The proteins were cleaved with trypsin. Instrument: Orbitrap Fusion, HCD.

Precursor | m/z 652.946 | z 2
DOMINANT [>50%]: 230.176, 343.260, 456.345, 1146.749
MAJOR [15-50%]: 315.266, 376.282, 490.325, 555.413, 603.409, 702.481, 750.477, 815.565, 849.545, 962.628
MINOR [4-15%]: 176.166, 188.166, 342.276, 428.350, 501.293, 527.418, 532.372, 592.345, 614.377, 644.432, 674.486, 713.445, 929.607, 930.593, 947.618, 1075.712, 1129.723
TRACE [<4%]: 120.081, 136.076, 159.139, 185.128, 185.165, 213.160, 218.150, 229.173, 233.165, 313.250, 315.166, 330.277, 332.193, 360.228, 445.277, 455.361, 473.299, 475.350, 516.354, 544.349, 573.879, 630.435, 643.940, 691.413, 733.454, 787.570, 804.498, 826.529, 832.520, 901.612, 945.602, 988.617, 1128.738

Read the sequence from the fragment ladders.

The 2+ precursor ion, m/z 652.946, has neutral mass 1303.877 Da.

The y series is read from the C-terminus and starts from water plus a proton (19.018):
y1 376.282: +357.264 = K(+229.16)
y2 490.325: +114.043 = N
y3 603.409: +113.084 = L/I
y4 750.477: +147.068 = F
y5 849.545: +99.068 = V
y6 962.628: +113.083 = L/I
Last y -> MH+ (whole peptide): 342.26 = L/I with the terminal +229.16

b-ion series, N-terminus onward, starting at 1.007 (a proton):
b1 343.260: +342.253 = L/I with the terminal +229.16
b2 456.345: +113.085 = L/I
b3 555.413: +99.068 = V
b4 702.481: +147.068 = F
b5 815.565: +113.084 = L/I
b6 929.607: +114.042 = N
Difference between MH+ less water and the last b ion: 357.27 = K(+229.16)

Sequence matched: [+229.1629]-IIVFLNK[+229.1629] (theoretical mass 1303.863 Da). The ladders do not distinguish L from I.

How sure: almost certain, 99%
Peak assignments: F immonium at 120.081, internal IV-CO at 185.165, internal IV at 213.160, a1 at 315.266, b1 at 343.260, y1 at 376.282, a2 at 428.350, b2 at 456.345, y2-NH3 at 473.299, y2 at 490.325, a3 at 527.418, b3 at 555.413, y3 at 603.409, p-H2O 2+ at 643.940, p-NH3 2+ at 644.432, a4 at 674.486, b4 at 702.481, y4-NH3 at 733.454, y4 at 750.477, a5 at 787.570, b5 at 815.565, y5-NH3 at 832.520, y5 at 849.545, a6 at 901.612, b6 at 929.607, y6-NH3 at 945.602, y6 at 962.628